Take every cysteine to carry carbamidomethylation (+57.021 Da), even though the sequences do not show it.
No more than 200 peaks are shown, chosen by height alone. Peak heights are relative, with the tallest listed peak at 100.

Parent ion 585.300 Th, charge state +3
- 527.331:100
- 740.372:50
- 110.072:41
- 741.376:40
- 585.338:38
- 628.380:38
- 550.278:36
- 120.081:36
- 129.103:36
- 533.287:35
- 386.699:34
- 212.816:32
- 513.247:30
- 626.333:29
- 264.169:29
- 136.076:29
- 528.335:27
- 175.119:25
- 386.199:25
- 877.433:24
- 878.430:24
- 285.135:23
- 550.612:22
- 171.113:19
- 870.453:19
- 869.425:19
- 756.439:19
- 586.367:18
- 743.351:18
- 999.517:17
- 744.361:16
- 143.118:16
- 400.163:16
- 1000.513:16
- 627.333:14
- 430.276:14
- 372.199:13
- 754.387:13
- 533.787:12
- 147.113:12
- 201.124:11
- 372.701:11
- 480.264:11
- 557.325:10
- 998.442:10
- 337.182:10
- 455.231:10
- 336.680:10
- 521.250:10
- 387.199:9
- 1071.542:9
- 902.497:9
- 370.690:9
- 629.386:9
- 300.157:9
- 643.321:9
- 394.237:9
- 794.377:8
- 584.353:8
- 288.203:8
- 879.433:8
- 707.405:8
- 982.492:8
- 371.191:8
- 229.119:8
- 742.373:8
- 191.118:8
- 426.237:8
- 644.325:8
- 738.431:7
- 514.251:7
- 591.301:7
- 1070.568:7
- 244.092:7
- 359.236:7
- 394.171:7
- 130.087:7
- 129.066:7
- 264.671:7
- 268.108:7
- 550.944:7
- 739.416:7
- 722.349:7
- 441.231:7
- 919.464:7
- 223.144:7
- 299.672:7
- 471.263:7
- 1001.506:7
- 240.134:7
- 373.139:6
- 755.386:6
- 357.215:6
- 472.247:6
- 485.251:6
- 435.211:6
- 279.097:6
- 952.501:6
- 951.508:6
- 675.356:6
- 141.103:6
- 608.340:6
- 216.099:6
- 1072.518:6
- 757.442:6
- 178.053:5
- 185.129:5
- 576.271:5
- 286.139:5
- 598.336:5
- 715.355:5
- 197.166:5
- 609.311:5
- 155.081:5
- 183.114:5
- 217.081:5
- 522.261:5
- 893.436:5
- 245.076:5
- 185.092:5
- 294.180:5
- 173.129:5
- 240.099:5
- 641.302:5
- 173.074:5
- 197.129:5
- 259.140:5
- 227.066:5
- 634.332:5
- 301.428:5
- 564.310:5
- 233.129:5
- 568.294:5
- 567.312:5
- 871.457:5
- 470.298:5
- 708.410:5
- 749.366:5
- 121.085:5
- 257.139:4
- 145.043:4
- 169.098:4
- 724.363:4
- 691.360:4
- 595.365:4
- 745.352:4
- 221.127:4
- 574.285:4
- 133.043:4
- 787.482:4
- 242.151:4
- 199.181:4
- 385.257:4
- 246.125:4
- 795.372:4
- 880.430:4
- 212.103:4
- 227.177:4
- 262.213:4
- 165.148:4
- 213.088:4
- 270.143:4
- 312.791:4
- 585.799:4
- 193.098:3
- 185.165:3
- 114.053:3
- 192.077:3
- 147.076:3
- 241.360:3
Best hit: FHDLIQDEQTPAALR - 0.99
Elemental formula: C77H120N22O25 | Calculated monoisotopic mass: 1752.8795 Da | Intensity explained: 32% | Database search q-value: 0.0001 | Protein's organism: Danio rerio | Precursor neutral mass: 1752.878 Da
Assigned peaks:
175.119: y1
288.203: y2
359.236: y3
430.276: y4
527.331: y5
264.169: y5^2
628.380: y6
756.439: y7
285.135: b2
400.163: b3
513.247: b4
626.333: b5
754.387: b6
869.425: b7
435.211: b7^2
738.431: y7-18
739.416: y7-17
982.492: y9-18
257.139: a2
485.251: a4
598.336: a5
240.134: int(PAA)
270.143: int(TPA)
110.072: imm(H)
120.081: imm(F)
121.085: imm(F) isotope
264.671: y5^2 isotope
286.139: b2 isotope
514.251: b4 isotope
528.335: y5 isotope
627.333: b5 isotope
629.386: y6 isotope
755.386: b6 isotope
757.442: y7 isotope
Likely interfering peptide: VAEYVQSVFK/2 at m/z 585.31, with y1 147.113, b2 171.113, y2 294.180, b3 300.157, y5 608.340, y6 707.405, y8 999.517

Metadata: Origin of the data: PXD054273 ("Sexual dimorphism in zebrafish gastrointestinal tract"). The sample was obtained from Danio rerio. Sample conditions: material: gastrointestinal tract. Digestion enzyme: trypsin. Data were collected with HCD fragmentation on Q Exactive HF.